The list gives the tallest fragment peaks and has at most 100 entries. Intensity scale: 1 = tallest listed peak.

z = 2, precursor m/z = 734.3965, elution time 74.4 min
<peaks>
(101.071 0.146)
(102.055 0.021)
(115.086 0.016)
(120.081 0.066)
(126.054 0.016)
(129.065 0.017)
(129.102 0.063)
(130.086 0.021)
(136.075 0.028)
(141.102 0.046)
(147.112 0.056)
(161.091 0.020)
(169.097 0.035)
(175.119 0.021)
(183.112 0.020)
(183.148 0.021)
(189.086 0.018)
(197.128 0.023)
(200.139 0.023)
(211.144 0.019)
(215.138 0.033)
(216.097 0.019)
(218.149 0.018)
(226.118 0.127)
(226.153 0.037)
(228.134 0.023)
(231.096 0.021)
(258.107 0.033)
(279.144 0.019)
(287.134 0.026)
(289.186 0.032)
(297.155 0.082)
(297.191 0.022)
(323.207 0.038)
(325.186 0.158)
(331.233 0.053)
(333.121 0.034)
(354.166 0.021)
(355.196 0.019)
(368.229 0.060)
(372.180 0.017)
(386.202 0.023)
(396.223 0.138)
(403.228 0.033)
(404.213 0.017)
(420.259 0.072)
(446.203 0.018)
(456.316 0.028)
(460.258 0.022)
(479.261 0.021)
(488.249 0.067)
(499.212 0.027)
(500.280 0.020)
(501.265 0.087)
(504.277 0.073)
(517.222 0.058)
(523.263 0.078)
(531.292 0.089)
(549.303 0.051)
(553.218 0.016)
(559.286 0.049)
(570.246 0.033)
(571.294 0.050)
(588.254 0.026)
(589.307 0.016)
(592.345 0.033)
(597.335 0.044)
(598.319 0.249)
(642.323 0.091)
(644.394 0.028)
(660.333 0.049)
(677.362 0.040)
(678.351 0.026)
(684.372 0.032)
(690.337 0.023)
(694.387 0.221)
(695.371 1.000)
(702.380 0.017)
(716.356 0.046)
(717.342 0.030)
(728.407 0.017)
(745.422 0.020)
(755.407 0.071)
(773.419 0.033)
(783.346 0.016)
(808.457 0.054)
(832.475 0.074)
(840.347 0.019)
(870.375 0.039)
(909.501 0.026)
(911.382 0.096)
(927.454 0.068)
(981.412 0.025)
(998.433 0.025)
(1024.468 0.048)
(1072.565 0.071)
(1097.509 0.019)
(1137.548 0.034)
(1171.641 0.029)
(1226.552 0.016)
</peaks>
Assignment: APQVYTIPPPKEQ (very high, 99%)
Chemical formula: C68H106N16O20 | Calculated monoisotopic mass: 1466.7769 Da | Error: +1.0 ppm | Matched intensity: 62% | Backbone bonds with an ion: 9 of 12 | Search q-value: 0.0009
Matched peaks:
404.213: y3
501.265: y4
598.319: y5
695.371: y6
808.457: y7
909.501: y8
1072.565: y9
1171.641: y10
169.097: b2
297.155: b3
396.223: b4
559.286: b5
660.333: b6
773.419: b7
129.065: y1-H2O
258.107: y2-H2O
386.202: y3-H2O
677.362: y6-H2O
279.144: b3-H2O
642.323: b6-H2O
755.407: b7-H2O
141.102: a2
368.229: a4
531.292: a5
745.422: a7
183.148: internal IP-CO
197.128: internal TI-H2O
200.139: internal QV-CO
211.144: internal IP
215.138: internal TI
226.118: internal PQ
226.153: internal PK
228.134: internal QV
323.207: internal PPK
325.186: internal PQV
355.196: internal PKE
420.259: internal PPPK
488.249: internal PQVY
549.303: internal PPPKE
702.380: internal PQVYTI
101.071: imm Q
102.055: imm E
136.075: imm Y

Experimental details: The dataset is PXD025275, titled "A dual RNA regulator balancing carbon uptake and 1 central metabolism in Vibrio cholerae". The sample comes from Vibrio cholerae O1 biovar El Tor str. N16961. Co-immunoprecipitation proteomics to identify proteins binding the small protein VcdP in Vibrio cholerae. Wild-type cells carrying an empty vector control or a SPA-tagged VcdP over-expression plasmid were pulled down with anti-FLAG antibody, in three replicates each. Experimental condition: material: cell lysate immunoprecipitate; genotype: wild type with SPA-tagged vcdP over-expression plasmid; treatment: anti-FLAG pull-down; medium: LB; time: mid-log phase. Proteolytic enzyme: trypsin. Instrument and fragmentation method: Q Exactive Plus, HCD.